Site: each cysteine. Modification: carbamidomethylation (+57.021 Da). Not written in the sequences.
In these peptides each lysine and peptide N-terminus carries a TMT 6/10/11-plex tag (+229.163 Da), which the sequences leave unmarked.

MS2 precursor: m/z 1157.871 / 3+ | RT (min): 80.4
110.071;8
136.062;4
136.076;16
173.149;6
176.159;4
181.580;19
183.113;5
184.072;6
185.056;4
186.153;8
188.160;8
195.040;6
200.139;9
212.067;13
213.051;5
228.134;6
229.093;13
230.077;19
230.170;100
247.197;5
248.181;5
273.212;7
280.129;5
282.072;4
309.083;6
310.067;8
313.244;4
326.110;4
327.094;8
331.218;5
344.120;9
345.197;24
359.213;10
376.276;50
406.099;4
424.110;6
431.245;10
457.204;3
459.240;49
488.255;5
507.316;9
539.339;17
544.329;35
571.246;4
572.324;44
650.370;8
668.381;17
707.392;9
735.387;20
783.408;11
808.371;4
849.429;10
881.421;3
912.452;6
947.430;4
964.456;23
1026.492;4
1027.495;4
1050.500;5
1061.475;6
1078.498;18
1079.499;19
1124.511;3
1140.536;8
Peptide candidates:
#1 DNIYNDNINNDNINNDNINNEDEYK [very strong]
Modified residues: only the fixed ones | Formula: C138[13C]8H221N39[15N]2O57 | Calculated monoisotopic mass: 3470.5864 Da | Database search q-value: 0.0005 | From protein: Merozoite surface protein 10 (PF3D7_0620400, C6KT44) | Location: 63-87 | Measured neutral mass: 3470.591 Da | Residues the ladder does not order: I8-I18
Annotation: 230.170 (tag ion) | 376.276 (y1) | 459.240 (b2) | 572.324 (b3) | 544.329 (a3) | 345.197 (b1) | 964.456 (b6) | 735.387 (b4) | 230.077 (internal ND) | 1079.499 (b7 isotope) | 1078.498 (b7) | 668.381 (y3) | 539.339 (y2) | 136.076 (imm(Y)) | 229.093 (internal NN) | 783.408 (y4) | 849.429 (b5) | 431.245 (a2) | 344.120 (internal NDN) | 200.139 (internal NI-CO) | 707.392 (a4) | 650.370 (y3-H2O) | 1140.536 (y7) | 912.452 (y5) | 1061.475 (b7-NH3) | 228.134 (internal NI) | 1050.500 (a7) | 1027.495 (y6 isotope) | 947.430 (b6-NH3) | 1026.492 (y6) | 457.204 (internal NDNI)

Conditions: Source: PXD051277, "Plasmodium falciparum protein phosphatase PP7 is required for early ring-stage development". Sample origin: Plasmodium falciparum 3D7. Experimental condition: strain: 3D7 DiCre PP7-HA:loxP; material: schizonts (saponin-lysed parasite pellet); medium: RPMI 1640 with Albumax II in human erythrocytes; extract: SMOAC phosphopeptide enrichment, basic reversed-phase fractionation; tmt channels: vehicle (DMSO) vs rapamycin-induced PP7 disruption, 5 each; fraction: fraction 4. Protease used: trypsin. Which instrument and fragmentation? Orbitrap Eclipse and HCD.